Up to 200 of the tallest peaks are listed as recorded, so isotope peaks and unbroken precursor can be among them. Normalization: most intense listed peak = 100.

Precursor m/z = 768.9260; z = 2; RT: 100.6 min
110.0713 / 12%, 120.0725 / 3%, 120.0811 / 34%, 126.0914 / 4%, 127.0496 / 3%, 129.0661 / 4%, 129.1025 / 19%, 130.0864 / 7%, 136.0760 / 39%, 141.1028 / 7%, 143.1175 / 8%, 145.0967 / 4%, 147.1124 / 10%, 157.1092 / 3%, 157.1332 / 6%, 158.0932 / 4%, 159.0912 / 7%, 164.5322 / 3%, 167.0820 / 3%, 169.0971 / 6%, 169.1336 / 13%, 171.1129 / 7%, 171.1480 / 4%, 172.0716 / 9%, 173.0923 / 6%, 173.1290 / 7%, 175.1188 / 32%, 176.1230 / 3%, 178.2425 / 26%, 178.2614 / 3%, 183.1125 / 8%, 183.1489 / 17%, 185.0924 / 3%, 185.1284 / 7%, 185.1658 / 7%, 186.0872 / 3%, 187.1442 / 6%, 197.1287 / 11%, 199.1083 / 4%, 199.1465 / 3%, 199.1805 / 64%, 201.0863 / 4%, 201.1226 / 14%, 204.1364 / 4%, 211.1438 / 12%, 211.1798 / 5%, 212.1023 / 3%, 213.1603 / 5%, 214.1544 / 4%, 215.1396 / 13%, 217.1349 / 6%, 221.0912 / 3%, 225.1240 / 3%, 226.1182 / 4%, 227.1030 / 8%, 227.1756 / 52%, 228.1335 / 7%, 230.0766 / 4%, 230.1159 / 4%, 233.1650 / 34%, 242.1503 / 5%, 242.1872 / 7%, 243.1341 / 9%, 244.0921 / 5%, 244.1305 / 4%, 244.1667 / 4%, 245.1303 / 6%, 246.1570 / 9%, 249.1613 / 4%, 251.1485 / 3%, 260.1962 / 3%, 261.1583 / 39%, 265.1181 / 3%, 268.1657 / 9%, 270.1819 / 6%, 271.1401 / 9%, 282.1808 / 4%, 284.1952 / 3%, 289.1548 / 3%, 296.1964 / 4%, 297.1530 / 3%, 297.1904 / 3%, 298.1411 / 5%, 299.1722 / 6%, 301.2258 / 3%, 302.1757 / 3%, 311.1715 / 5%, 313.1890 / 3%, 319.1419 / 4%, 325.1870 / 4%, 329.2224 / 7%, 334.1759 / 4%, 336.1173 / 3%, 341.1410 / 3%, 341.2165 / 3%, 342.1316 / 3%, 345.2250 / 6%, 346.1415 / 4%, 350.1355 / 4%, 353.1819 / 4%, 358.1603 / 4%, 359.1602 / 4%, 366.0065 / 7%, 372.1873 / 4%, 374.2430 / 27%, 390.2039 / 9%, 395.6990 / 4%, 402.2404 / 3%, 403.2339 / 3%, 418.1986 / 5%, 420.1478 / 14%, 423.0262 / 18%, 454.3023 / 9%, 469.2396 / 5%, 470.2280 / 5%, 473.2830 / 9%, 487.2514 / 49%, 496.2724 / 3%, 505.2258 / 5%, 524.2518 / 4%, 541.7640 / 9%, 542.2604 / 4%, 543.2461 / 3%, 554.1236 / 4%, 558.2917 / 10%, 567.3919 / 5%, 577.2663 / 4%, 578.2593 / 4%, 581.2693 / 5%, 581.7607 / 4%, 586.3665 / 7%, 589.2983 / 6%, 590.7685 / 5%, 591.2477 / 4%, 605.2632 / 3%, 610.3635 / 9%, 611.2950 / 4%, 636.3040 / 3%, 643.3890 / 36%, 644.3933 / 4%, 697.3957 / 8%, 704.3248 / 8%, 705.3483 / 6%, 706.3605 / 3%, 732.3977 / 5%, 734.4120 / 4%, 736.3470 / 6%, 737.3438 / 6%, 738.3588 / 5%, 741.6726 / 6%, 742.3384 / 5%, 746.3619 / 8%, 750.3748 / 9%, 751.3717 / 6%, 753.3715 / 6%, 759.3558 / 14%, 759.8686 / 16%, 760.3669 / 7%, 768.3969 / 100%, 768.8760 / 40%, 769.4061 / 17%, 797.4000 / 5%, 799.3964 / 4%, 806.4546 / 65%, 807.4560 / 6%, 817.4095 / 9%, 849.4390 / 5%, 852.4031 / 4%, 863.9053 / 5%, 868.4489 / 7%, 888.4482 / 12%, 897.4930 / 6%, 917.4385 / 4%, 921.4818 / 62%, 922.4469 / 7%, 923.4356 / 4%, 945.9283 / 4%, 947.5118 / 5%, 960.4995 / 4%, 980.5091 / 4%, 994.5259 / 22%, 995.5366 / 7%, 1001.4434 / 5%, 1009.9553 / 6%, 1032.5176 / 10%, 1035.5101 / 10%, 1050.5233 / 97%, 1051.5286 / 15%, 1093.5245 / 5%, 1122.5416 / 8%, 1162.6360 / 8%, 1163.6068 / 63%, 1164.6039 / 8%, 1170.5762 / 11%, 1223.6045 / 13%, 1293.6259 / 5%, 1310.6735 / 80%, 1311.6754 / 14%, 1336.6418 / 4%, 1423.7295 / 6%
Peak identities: 120.0811 imm(F), 136.0760 imm(Y), 143.1175 int(GL-CO), 157.1092 y1-H2O, 158.0932 y1-NH3, 171.1129 int(GL), 175.1188 y1, 176.1230 y1 iso1, 199.1805 a2, 214.1544 int(LQ-CO), 215.1396 int(LE-CO), 221.0912 int(YG), 225.1240 int(LE-H2O), 227.1756 b2, 228.1335 int(QV), 233.1650 int(IF-CO), 242.1503 int(LQ), 243.1341 int(LE), 246.1570 y2, 261.1583 int(IF), 299.1722 int(GLQ), 334.1759 int(YGL), 336.1173 int(DYG), 341.2165 int(LQV), 345.2250 y3, 358.1603 int(LED), 374.2430 b3, 390.2039 int(FLE), 473.2830 y4, 505.2258 int(FLED), 586.3665 y5, 643.3890 y6, 644.3933 y6 iso1, 806.4546 y7, 807.4560 y7 iso1, 921.4818 y8, 1032.5176 y9-H2O, 1050.5233 y9, 1051.5286 y9 iso1, 1163.6068 y10, 1164.6039 y10 iso1, 1310.6735 y11, 1311.6754 y11 iso1
Potential peptides:
* LIFLEDYGLQVAR (prob. 0.99)
Modified residues: none; Precursor mass error: +1.7 ppm; Cleavages seen: 11 of 12; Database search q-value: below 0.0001; Order taken from the database: none

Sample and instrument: The biological material was derived from Moorella thermoacetica ATCC 39073. Conditions of this sample: strain: ATCC 39073. The proteins were cleaved with trypsin. MS/MS on Orbitrap Fusion Lumos, fragmentation by HCD.